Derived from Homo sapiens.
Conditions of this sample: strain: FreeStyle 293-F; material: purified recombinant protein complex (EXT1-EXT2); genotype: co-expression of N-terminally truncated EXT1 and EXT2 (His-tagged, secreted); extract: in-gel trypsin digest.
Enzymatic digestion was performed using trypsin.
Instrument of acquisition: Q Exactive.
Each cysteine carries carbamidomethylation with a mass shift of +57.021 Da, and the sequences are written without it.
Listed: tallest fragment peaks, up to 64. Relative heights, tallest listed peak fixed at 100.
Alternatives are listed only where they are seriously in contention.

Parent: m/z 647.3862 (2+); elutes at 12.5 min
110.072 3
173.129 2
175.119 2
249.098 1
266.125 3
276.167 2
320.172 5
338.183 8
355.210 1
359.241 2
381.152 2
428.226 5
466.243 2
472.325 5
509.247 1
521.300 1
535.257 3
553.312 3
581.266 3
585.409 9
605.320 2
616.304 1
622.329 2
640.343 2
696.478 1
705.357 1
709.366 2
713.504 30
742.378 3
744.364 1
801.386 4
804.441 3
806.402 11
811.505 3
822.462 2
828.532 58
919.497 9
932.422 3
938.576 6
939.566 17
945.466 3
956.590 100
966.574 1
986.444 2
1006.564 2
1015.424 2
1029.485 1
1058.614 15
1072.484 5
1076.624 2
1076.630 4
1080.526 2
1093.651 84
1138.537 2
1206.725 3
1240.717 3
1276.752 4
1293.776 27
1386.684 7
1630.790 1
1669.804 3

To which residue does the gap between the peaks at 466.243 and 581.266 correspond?
Peak-to-peak difference 115.023; matches aspartate (D), residue mass 115.027.

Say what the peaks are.
ion	m/z
immonium H	110.072
a2	173.129
y1	175.119
internal HQ	266.125
b3-H2O	320.172
b3	338.183
y3	359.241
internal HQD	381.152
b4	466.243
y4	472.325
internal HQDK	509.247
b5	581.266
y5	585.409
y6-NH3	696.478
b6	709.366
y6	713.504
b7-H2O	804.441
y7-NH3	811.505
y7	828.532
y8-H2O	938.576
y8-NH3	939.566
y8	956.590
b9	1006.564
y9-NH3	1076.624
y9	1093.651
y10	1206.725

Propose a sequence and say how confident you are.
SIHQDKILALR
Confidence: secure

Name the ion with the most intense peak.
The peak at m/z 956.590 is the ion y8, which here means the last 8 residues (QDKILALR), charge 1+.

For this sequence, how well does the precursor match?
With a calculated m/z of 647.3855, the error comes to +1.1 ppm.

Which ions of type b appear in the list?
b3, b4, b5, b6 and b9.